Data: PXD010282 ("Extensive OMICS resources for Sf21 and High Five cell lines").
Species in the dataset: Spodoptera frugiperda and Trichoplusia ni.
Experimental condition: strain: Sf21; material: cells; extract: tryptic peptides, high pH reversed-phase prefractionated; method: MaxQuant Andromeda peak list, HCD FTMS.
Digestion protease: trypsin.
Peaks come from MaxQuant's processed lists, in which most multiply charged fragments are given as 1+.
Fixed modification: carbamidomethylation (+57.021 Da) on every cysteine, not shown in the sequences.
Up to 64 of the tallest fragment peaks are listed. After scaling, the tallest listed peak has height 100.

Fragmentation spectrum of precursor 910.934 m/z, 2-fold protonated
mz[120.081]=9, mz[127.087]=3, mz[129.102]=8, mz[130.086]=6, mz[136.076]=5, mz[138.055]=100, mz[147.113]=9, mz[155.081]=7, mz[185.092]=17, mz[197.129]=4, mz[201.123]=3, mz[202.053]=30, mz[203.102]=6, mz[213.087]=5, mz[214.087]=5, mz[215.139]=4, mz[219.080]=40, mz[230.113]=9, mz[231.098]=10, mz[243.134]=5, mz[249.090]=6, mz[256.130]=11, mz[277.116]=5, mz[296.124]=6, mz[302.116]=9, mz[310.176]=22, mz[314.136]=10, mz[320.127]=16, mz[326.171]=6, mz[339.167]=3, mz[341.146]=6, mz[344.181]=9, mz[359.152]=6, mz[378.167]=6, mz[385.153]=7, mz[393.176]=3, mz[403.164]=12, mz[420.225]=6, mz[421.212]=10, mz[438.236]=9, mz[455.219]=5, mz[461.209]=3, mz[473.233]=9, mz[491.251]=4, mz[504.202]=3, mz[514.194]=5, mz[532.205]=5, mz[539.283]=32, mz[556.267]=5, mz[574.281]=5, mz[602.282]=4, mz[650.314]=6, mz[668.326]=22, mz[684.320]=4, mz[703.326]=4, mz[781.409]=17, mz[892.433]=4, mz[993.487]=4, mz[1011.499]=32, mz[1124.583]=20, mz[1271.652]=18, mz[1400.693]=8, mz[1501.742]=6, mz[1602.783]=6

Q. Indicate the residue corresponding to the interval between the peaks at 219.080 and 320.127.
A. Here the gap is 101.047, a match for threonine (T) with its residue mass of 101.048.

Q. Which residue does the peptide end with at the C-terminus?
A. Lysine [K].

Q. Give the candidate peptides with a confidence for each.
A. AM(+15.99)TTEFLTEIETQYK, 99%

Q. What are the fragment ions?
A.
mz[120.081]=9 imm F, mz[127.087]=3 none, mz[129.102]=8 y1-18, mz[130.086]=6 y1-17, mz[136.076]=5 imm Y, mz[138.055]=100 none, mz[147.113]=9 y1, mz[155.081]=7 b2-64, mz[185.092]=17 TT-18 internal, mz[197.129]=4 LT-18 internal, mz[201.123]=3 none, mz[202.053]=30 none, mz[203.102]=6 TT internal, mz[213.087]=5 TE-18 internal, mz[214.087]=5 none, mz[215.139]=4 LT internal, mz[219.080]=40 b2, mz[230.113]=9 TQ internal, mz[231.098]=10 TE internal, mz[243.134]=5 EI internal, mz[249.090]=6 M(+15.99)T internal, mz[256.130]=11 b3-64, mz[277.116]=5 EF internal, mz[296.124]=6 none, mz[302.116]=9 b3-18, mz[310.176]=22 y2, mz[314.136]=10 none, mz[320.127]=16 b3, mz[326.171]=6 LTE-18 internal, mz[339.167]=3 none, mz[341.146]=6 none, mz[344.181]=9 LTE internal, mz[359.152]=6 none, mz[378.167]=6 TEF internal, mz[385.153]=7 none, mz[393.176]=3 TQY internal, mz[403.164]=12 b4-18, mz[420.225]=6 y3-18, mz[421.212]=10 y3-17, mz[438.236]=9 y3, mz[455.219]=5 none, mz[461.209]=3 none, mz[473.233]=9 none, mz[491.251]=4 TEFL internal, mz[504.202]=3 none, mz[514.194]=5 none, mz[532.205]=5 b5-18, mz[539.283]=32 y4, mz[556.267]=5 none, mz[574.281]=5 none, mz[602.282]=4 none, mz[650.314]=6 y5-18, mz[668.326]=22 y5, mz[684.320]=4 none, mz[703.326]=4 none, mz[781.409]=17 y6, mz[892.433]=4 y7-18, mz[993.487]=4 y8-18, mz[1011.499]=32 y8, mz[1124.583]=20 y9, mz[1271.652]=18 y10, mz[1400.693]=8 y11, mz[1501.742]=6 y12, mz[1602.783]=6 y13

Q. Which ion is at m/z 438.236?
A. Ion: y3. m/z: 438.236. Corresponds to the last 3 residues (QYK), charge 1+.